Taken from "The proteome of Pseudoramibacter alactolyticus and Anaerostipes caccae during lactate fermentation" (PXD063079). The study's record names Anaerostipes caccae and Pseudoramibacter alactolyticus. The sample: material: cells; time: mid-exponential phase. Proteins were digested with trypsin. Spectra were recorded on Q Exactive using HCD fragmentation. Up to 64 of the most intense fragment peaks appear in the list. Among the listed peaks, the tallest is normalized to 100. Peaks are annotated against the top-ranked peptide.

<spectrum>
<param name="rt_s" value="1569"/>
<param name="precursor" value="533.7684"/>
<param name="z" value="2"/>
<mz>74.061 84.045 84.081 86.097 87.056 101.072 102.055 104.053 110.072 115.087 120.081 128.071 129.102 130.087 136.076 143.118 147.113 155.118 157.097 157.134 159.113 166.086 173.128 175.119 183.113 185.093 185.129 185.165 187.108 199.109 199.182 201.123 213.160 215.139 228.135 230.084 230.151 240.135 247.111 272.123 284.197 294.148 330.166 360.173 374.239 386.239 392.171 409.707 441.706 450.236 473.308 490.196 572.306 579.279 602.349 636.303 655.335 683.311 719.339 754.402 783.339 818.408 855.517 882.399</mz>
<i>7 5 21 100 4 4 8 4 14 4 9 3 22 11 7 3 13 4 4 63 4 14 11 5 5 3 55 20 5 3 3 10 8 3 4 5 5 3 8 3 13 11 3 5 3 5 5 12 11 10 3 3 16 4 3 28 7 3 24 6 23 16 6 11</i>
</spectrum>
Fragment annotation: 147.113: y_1 +K, 294.148: y_2 +M[Oxidation], 450.236: y_4 +GV, 579.279: y_5 +E, 636.303: y_6 +G, 783.339: y_7 +M[Oxidation], 392.171: y_7 2+, 882.399: y_8 +V, 441.706: y_8 2+, 185.129: b_2 +AL, 284.197: b_3 +V, 129.102: y_1-H2O, 130.087: y_1-NH3, 230.151: y_2-CH4SO, 386.239: y_4-CH4SO, 572.306: y_6-CH4SO, 719.339: y_7-CH4SO, 360.173: y_7-CH4SO 2+, 818.408: y_8-CH4SO, 409.707: y_8-CH4SO 2+, 157.134: a_2, 157.097: internal GV, 185.165: internal LV-CO, 213.160: internal LV, 247.111: internal VM[Oxidation], 84.045: imm. E-H2O, 84.081: imm. K-NH3, 86.097: imm. L/I, 102.055: imm. E, 104.053: imm. M
Peptide: ALVM[Oxidation]GEGVM[Oxidation]K
Match probability: 99%
Other contenders: none close
PTMs: oxidation on M4 and oxidation on M9
Elemental formula: C44H79N11O15S2
Mass error: +2.2 ppm
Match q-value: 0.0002
Protein match: 2,3-bisphosphoglycerate-independent phosphoglycerate mutase (gpmI, B0MGC9)
Residues: 211-220
Observed mass: 1065.522 Da